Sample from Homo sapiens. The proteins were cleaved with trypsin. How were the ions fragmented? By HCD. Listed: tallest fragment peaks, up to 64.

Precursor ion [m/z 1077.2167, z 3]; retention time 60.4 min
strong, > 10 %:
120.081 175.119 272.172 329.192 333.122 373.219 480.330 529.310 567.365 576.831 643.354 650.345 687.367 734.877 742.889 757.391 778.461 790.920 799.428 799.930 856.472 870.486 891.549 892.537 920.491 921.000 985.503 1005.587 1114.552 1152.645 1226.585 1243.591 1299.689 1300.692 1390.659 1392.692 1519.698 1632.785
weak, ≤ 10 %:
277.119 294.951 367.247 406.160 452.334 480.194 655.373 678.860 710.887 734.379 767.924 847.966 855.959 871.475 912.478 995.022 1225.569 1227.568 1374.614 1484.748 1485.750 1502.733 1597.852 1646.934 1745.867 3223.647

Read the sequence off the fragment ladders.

Given a precursor m/z of 1077.2167 and a charge of 3+, the neutral mass equals 3228.628 Da.

y series, read from the C-terminus, beginning at water plus a proton (19.018):
y1 175.119: +156.101 = R
y2 272.172: +97.053 = P
y3 373.219: +101.047 = T
y(n) 529.310: +156.091 = a gap, perhaps R, or G + V
y(n) 643.354: +114.044 = N
y(n) 757.391: +114.037 = N
y(n) 870.486: +113.095 = L/I
y(n) 985.503: +115.017 = D
y(n) 1114.552: +129.049 = E
y(n) 1243.591: +129.039 = E
y(n) 1390.659: +147.068 = F
y(n) 1519.698: +129.039 = E
y(n) 1632.785: +113.087 = L/I
y(n) 1745.867: +113.082 = L/I
Delta (MH+ - last y): 1483.77 = a gap that this step does not resolve

Series: b; read from: N-terminus; start: a proton (1.007):
b(n) 367.247: +366.240 = a gap that this step does not resolve
b(n) 480.330: +113.083 = L/I
b(n) 567.365: +87.035 = S
b(n) 778.461: +211.096 = a gap, perhaps N + P
b(n) 891.549: +113.088 = L/I
b(n) 1005.587: +114.038 = N
b(n) 1152.645: +147.058 = F
b(n) 1299.689: +147.044 = M(+15.99)
b(n) 1597.852: +298.163 = a gap that this step does not resolve

Given the precursor mass, the b ion at 1299.689 and the y ion at 1745.867 break bonds that are 185.09 apart: a gap, perhaps A + N, or G + Q

Result: <gap 366.240>LS<gap 211.096>LNFM[Oxidation]<gap 185.09>LLEFEEDLNN<gap 156.091>TPR, incomplete where a mass is shown. Any L could be I.

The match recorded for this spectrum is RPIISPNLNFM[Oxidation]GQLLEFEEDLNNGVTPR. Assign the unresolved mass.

- RPI: calculated 366.238, observed 366.240
- PN: calculated 211.096, observed 211.096
- GQ: calculated 185.080, observed 185.09
- GV: calculated 156.090, observed 156.091
Its calculated mass is 3228.624 Da, and the precursor gives 3228.628.

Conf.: near certain, 99%
Interpreted peaks: y3 (373.22), y2 (272.17), b14++ 13C (799.93), b14++ (799.43), y10 (1114.55), y12 (1390.66), y7 (757.39), y11 (1243.59), y5 (529.31), y13 (1519.70), b13++ (742.89), b9 (1005.59), b4 (480.33), y9 (985.50), y6 (643.35), b10 (1152.65), b8 (891.55), y8 (870.49), b5 (567.37), b16++ 13C (921.00), y1 (175.12), b16++ (920.49), b11 13C (1300.69), b11 (1299.69), y14 (1632.79), b10++ (576.83), b11++ (650.35), internal M[Oxidation]GQ (333.12), b14-NH3++ (790.92), imm(F) (120.08), b13-NH3++ 13C (734.88), b7 (778.46), y21++ (1226.59), b15++ (855.96), b13 13C (1485.75), b13-NH3++ (734.38), b12++ (678.86), internal EF (277.12), y15 (1745.87), b13 (1484.75), a4 (452.33), b14 (1597.85), internal FM[Oxidation]GQ (480.19), internal EFE (406.16), b15-CH4SO (1646.93), y11-H2O (1225.57), b3 (367.25)